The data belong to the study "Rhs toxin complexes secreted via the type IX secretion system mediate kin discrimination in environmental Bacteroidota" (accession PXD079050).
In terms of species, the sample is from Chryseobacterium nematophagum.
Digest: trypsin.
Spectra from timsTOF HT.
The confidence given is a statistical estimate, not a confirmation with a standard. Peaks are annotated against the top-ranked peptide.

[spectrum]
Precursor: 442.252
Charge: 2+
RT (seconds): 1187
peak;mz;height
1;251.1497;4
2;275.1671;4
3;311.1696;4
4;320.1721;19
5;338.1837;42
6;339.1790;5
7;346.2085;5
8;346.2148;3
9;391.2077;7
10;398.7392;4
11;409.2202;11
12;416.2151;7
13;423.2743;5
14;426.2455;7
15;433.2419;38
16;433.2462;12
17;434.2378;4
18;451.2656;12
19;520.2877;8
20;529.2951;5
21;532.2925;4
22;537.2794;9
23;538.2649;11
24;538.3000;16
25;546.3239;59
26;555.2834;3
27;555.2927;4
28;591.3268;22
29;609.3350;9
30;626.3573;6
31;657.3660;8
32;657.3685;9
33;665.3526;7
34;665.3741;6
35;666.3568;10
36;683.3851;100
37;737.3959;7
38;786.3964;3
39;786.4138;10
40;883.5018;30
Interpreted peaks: 346.2085 y3 +AQK | 433.2419 y4 +S | 546.3239 y5 +I | 683.3851 y6 +H | 398.7392 y7(2+) +I | 338.1837 b3 +SIH | 451.2656 b4 +I | 538.3000 b5 +S | 609.3350 b6 +A | 737.3959 b7 +Q | 416.2151 y4-NH3 | 529.2951 y5-NH3 | 665.3741 y6-H2O | 666.3568 y6-NH3 | 320.1721 b3-H2O | 520.2877 b5-H2O | 591.3268 b6-H2O | 423.2743 a4 | 433.2462 precursor-H2O(2+) | 883.5018 precursor | 251.1497 IH internal | 409.2202 HISA internal
Candidate: SIHISAQK, 0.99
PTMs: none | Chemical formula: C38H66N12O12 | Calculated monoisotopic mass: 882.4923 Da | Intensity explained: 80% | Cleavages seen: 7 of 7 | Source protein: Uridine phosphorylase (deoD, A0A3M7TEY6) | Protein positions: 2-9 | Taxon: Chryseobacterium nematophagum | Observed mass: 882.489 Da